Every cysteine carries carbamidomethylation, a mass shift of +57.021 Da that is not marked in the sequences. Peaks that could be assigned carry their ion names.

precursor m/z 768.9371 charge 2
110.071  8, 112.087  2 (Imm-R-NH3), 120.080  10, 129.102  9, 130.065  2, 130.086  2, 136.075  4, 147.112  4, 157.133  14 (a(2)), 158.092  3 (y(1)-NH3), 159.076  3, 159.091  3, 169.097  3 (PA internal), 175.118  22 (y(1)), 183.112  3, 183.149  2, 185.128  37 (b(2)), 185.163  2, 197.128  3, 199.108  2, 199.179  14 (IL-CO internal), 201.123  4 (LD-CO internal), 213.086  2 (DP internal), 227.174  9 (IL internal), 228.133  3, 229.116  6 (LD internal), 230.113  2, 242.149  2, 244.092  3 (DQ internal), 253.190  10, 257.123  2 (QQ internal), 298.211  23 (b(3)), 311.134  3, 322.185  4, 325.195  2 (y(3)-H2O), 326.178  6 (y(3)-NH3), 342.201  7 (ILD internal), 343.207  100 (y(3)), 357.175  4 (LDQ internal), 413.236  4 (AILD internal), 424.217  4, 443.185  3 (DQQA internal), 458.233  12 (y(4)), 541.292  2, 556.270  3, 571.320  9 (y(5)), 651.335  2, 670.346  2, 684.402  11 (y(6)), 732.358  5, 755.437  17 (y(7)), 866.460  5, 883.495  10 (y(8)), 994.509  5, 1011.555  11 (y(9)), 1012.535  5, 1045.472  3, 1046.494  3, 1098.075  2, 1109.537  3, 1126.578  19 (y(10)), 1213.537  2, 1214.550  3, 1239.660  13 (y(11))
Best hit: LAILDQQALLDPAR, confident
Mass error: -4.9 ppm
Bonds covered: 11 of 13
Protein match: Valine--tRNA ligase (valS, A0A0K2GDE5)
Protein positions: 298-311
Organism: Nitrospira moscoviensis

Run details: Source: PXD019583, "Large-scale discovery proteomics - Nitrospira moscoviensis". Derived from Nitrospira moscoviensis. The sample: run type: fraction series; strain: M-1; genome: NZ_CP011801.1; material: cells; medium: NOB mineral salts medium with nitrite; setting: membrane bioreactor, steady state; extract: soluble protein fraction, high pH reversed-phase fractionated; fraction: high pH fraction 6. Peptides were produced with trypsin as the protease. Instrument of acquisition: Q Exactive.